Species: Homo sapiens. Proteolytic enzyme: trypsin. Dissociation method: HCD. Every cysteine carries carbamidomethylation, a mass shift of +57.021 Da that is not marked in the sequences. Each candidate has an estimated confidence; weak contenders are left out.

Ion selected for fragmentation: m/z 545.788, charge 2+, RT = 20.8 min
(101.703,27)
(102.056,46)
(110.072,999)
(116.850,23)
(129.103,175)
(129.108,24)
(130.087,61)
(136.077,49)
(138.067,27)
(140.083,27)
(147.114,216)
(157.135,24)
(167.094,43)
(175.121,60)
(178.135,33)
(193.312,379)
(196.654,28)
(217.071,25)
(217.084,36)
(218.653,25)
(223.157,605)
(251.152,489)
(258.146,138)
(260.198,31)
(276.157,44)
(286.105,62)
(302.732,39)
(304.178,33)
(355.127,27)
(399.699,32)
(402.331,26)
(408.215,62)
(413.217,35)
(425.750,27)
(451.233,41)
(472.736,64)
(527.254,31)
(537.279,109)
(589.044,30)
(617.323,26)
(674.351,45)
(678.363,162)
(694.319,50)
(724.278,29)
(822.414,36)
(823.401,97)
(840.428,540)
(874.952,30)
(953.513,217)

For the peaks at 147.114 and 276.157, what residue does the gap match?
The distance between the peaks is 129.043, which fits the residue mass of glutamine (Q) with deamidation, 129.043.

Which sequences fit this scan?
HLAELNHQ(deam)K
How sure: 99%

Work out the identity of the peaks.
immonium E at 102.056, immonium H at 110.072, y1-H2O at 129.103, y1-NH3 at 130.087, y1 at 147.114, a2 at 223.157, b2 at 251.152, y2-H2O at 258.146, y2 at 276.157, b3-H2O at 304.178, b7-NH3(2+) at 399.699, b7(2+) at 408.215, y3 at 413.217, b4 at 451.233, b8(2+) at 472.736, parent-NH3(2+) at 537.279, b6 at 678.363, y7-H2O at 822.414, y7-NH3 at 823.401, y7 at 840.428, y8 at 953.513

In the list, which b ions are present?
b2, b4, b6, b7 and b8.

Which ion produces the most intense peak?
Ion: immonium H. m/z: 110.072. Corresponds to the immonium ion of histidine.

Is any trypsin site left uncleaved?
Missed sites: 0.

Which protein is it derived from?
Prosaposin (PSAP, P07602), residues 144 to 152.